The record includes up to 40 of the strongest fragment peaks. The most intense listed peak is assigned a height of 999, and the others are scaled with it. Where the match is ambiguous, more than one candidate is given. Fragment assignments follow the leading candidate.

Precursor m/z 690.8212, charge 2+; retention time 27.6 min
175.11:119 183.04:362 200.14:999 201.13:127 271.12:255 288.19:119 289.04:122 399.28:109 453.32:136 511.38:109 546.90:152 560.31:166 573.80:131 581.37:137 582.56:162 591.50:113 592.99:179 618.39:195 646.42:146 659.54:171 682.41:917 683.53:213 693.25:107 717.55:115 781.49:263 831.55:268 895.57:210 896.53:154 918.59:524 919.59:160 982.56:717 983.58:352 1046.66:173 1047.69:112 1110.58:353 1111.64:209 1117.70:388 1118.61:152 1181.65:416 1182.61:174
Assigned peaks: y1 = 175.11 | b2 = 200.14 | b3 = 271.12 | y2-H2O = 288.19 | b4 = 399.28 | y3 = 453.32 | y9-H2O 2+ = 546.90 | y4 = 581.37 | y10-H2O 2+ = 582.56 | y10 2+ = 591.50 | y11-H2O 2+ = 646.42 | y6 = 781.49 | y7 = 895.57 | y7 M+1 = 896.53 | y8 = 982.56 | y8 M+1 = 983.58 | y9 = 1110.58 | y9 M+1 = 1111.64 | y10 = 1181.65 | y10 M+1 = 1182.61
Leading candidate: AQAQSNVTQM(ox)MR (prob. 0.70) or AQAQSNVTQMM(ox)R (prob. 0.25)
Localization is not certain.

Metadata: Protease used: trypsin. The instrument in this experiment was Orbitrap Fusion; ions were fragmented by HCD. Fragment m/z values are accurate only to about 0.5.